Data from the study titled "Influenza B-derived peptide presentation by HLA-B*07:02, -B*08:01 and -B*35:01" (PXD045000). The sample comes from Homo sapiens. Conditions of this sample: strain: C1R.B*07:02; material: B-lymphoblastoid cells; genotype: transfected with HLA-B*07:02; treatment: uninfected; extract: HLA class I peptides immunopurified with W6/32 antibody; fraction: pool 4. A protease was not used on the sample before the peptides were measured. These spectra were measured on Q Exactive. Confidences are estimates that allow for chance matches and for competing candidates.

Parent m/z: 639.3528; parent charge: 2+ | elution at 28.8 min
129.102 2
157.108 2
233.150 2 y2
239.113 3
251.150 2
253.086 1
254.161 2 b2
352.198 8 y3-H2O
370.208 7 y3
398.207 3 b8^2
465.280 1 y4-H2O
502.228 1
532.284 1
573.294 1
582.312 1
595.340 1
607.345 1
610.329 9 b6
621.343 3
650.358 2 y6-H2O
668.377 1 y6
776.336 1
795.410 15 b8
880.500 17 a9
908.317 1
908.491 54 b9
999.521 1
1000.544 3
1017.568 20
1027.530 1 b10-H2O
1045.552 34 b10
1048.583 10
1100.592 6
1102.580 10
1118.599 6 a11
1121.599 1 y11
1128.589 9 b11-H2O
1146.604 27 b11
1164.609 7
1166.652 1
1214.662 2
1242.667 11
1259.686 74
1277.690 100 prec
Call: RPVAADGQLHTL - confident, 99%
Molecular formula: C55H92N18O17; From protein: Autophagy protein 5 (ATG5, Q9H1Y0); Location: 204-215; Organism: Homo sapiens; Precursor neutral mass: 1276.691 Da; Order taken from the database: V3-D6, G7-Q8